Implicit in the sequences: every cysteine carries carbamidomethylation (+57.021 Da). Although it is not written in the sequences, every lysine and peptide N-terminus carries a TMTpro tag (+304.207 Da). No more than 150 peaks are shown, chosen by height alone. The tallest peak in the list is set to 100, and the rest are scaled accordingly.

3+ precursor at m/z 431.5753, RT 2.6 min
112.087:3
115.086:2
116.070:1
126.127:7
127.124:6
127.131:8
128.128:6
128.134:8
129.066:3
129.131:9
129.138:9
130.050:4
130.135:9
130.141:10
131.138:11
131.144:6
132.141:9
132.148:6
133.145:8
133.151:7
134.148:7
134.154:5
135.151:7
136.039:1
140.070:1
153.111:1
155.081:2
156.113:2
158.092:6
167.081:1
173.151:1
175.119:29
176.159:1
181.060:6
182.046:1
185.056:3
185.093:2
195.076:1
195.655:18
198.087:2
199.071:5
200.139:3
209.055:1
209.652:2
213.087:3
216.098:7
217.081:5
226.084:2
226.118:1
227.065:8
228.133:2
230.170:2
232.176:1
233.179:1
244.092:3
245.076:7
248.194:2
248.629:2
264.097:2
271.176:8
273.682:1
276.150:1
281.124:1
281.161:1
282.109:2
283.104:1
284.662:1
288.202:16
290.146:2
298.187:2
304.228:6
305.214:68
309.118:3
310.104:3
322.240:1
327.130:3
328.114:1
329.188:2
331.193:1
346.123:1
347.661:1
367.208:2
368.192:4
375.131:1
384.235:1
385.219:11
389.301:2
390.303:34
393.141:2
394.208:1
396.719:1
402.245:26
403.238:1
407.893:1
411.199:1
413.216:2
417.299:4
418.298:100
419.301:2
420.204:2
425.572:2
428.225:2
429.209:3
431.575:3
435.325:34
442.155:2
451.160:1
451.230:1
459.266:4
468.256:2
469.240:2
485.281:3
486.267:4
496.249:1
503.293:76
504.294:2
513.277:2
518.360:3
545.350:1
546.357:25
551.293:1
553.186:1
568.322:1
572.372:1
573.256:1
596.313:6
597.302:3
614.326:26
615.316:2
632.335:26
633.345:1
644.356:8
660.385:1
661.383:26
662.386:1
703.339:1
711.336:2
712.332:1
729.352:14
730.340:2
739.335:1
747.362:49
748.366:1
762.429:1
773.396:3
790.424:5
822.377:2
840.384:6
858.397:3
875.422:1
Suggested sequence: LQDETNLR
Est. probability: 99%
Mods: only the fixed ones
Formula: C48[13C]7H94N14[15N]2O19
Calculated monoisotopic mass: 1291.7057 Da
Error: -1.2 ppm
Matched intensity: 78%
Measured neutral mass: 1291.704 Da
Order not shown by the fragments: none
Fragment matches:
175.119 y1
288.202 y2
402.245 y3
503.293 y4
632.335 y5
747.362 y6
875.422 y7
418.298 b1
546.357 b2
661.383 b3
790.424 b4
158.092 y1-NH3
271.176 y2-NH3
384.235 y3-H2O
385.219 y3-NH3
485.281 y4-H2O
486.267 y4-NH3
614.326 y5-H2O
729.352 y6-H2O
730.340 y6-NH3
858.397 y7-NH3
429.209 y7-H2O^2+
644.356 b3-NH3
773.396 b4-NH3
390.303 a1
518.360 a2
762.429 a4
425.572 precursor-H2O^3+
431.575 precursor^3+
198.087 int. TN-H2O
200.139 int. NL-CO
216.098 int. TN
217.081 int. DE-CO
227.065 int. DE-H2O
228.133 int. NL
244.092 int. QD
245.076 int. DE
328.114 int. DET-H2O
346.123 int. DET
112.087 immonium R-NH3
305.214 intact tag
126.127 reporter
127.124 reporter
127.131 reporter
128.128 reporter
128.134 reporter
129.131 reporter
129.138 reporter
130.135 reporter
130.141 reporter
131.138 reporter
131.144 reporter
132.141 reporter
132.148 reporter
133.145 reporter
133.151 reporter
134.148 reporter
134.154 reporter
135.151 reporter
419.301 b1 M+1
504.294 y4 M+1
633.345 y5 M+1
662.386 b3 M+1
748.366 y6 M+1

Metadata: Sampled organism(s): Homo sapiens. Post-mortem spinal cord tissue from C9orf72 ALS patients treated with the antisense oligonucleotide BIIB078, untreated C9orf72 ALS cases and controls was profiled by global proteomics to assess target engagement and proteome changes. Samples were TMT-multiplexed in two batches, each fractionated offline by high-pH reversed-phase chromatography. Conditions of this sample: run type: fraction series; material: spinal cord tissue; extract: high-pH reversed-phase peptide fraction; fraction: 49. Digestion was done with trypsin. Instrument and fragmentation method: Orbitrap Astral, HCD.